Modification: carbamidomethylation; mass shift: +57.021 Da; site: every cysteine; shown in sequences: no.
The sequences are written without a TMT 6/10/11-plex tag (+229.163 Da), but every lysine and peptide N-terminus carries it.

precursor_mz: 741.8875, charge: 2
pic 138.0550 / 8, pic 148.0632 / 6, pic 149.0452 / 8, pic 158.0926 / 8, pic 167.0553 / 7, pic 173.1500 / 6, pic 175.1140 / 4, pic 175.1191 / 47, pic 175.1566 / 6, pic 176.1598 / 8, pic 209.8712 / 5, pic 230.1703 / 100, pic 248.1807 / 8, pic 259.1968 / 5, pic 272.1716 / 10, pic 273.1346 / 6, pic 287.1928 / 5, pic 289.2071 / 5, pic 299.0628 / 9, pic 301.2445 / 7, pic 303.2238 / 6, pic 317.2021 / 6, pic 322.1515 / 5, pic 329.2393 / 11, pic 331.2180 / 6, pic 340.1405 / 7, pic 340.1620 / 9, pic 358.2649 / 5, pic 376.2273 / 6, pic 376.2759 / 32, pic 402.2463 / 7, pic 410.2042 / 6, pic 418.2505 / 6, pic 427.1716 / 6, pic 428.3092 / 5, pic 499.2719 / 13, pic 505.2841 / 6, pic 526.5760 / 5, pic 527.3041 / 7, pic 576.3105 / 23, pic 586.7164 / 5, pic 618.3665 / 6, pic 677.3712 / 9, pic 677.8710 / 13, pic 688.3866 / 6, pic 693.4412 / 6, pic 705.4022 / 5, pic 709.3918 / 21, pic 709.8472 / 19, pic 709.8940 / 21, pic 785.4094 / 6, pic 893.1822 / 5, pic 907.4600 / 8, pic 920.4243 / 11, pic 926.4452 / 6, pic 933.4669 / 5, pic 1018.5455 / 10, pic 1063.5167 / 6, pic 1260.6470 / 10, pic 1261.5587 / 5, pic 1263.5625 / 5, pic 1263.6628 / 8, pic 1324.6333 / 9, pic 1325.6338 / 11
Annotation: y1 (175.1191) | y3 (402.2463) | y5 (576.3105) | b1 (331.2180) | b2 (418.2505) | b3 (505.2841) | b4 (618.3665) | b5 (705.4022) | b7 (907.4600) | y1-17 (158.0926) | b9-18 (1063.5167) | a1 (303.2238) | whole tag (230.1703)
Best candidate: TSSLSSDSSNLR [confident, 99%]
Mods: only the fixed ones; Elemental formula: C56[13C]4H104N17[15N]O25; Calculated monoisotopic mass: 1481.7525 Da; Error: +5.4 ppm; Explained intensity: 36%; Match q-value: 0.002; Species: Mus musculus

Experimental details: Species of origin: Mus musculus. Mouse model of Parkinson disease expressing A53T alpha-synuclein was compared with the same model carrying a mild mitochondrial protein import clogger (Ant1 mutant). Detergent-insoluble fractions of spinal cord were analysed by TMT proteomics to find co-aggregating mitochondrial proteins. Sample details: material: spinal cord, Triton X-100 insoluble fraction; extract: 0.5% Triton X-100 insoluble fraction. Protease used: trypsin. Instrument for these spectra: Orbitrap Fusion Lumos.